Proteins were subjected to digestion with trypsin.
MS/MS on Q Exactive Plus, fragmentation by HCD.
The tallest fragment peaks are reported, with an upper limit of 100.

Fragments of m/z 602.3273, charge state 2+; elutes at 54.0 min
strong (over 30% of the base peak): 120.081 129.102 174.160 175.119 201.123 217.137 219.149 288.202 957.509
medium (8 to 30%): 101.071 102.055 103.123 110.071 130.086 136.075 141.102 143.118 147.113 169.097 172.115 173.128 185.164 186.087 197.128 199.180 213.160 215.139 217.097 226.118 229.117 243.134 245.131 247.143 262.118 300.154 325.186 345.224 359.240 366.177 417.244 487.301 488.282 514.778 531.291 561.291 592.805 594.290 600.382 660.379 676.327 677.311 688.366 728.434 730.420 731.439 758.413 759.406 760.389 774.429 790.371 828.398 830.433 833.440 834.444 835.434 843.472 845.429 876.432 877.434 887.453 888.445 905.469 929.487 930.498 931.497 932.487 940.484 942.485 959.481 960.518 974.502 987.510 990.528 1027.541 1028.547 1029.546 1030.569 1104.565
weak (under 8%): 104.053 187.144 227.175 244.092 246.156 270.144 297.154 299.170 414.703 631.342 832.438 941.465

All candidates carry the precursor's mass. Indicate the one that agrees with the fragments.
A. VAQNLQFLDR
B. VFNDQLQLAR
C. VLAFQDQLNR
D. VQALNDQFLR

B - VFNDQLQLAR. Looking at matched b and y ions, we get 5 for A, 12 for B, 4 for C and 6 for D.

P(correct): 0.99
Peak annotations:
| m/z | ion |
|---|---|
| 120.081 | imm F |
| 957.509 | y(8) |
| 175.119 | y(1) |
| 219.149 | a(2) |
| 843.472 | y(7) |
| 1029.546 | b(9) |
| 101.071 | imm Q |
| 828.398 | b(7)-NH3 |
| 600.382 | y(5) |
| 487.301 | y(4) |
| 728.434 | y(6) |
| 247.143 | b(2) |
| 1104.565 | y(9) |
| 359.240 | y(3) |
| 940.484 | b(8)-H2O |
| 845.429 | b(7) |
| 246.156 | y(2) |
| 941.465 | b(8)-NH3 |